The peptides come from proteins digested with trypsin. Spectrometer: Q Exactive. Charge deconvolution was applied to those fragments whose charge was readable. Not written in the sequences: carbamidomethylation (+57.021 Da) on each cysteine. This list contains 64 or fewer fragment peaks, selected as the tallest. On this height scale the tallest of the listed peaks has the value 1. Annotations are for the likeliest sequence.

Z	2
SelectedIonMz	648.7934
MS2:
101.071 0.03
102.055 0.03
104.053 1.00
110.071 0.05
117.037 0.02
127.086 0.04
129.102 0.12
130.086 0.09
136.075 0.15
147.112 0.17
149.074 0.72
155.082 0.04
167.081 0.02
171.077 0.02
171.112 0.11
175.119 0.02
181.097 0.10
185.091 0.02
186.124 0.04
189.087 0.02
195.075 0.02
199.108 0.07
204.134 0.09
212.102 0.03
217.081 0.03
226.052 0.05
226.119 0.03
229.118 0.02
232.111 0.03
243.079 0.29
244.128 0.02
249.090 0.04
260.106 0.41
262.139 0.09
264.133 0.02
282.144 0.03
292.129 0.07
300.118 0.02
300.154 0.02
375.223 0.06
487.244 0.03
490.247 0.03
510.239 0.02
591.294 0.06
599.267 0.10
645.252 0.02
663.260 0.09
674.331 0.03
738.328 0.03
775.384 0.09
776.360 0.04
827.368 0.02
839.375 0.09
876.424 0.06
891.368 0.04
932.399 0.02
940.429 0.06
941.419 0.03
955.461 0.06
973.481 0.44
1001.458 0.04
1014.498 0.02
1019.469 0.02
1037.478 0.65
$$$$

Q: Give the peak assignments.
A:
m/z 147.11: y1
m/z 262.14: y2
m/z 375.22: y3
m/z 490.25: y4
m/z 591.29: y5
m/z 738.33: y6
m/z 839.38: y7
m/z 940.43: y8
m/z 1037.48: y9
m/z 260.11: b2
m/z 129.10: y1-H2O
m/z 130.09: y1-NH3
m/z 244.13: y2-H2O
m/z 674.33: y6-CH4SO
m/z 775.38: y7-CH4SO
m/z 876.42: y8-CH4SO
m/z 973.48: y9-CH4SO
m/z 1019.47: y9-H2O
m/z 510.24: y9-H2O²⁺
m/z 243.08: b2-NH3
m/z 232.11: a2
m/z 171.11: internal-PT-CO
m/z 181.10: internal-PT-H2O
m/z 189.09: internal-TD-CO
m/z 199.11: internal-PT
m/z 217.08: internal-TD
m/z 226.12: internal-QP
m/z 229.12: internal-DI
m/z 249.09: internal-TM(ox)
m/z 282.14: internal-PTT-H2O
m/z 300.15: internal-PTT
m/z 663.26: internal-PTTM(ox)TD
m/z 101.07: imm. Q
m/z 104.05: imm. M

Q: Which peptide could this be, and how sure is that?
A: {"MQPTTM(ox)TDIDK": "very strong"}

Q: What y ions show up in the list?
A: y1, y2, y3, y4, y5, y6, y7, y8 and y9.

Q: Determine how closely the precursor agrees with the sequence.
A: m/z (calc) = 648.7941; error = -1.2 ppm.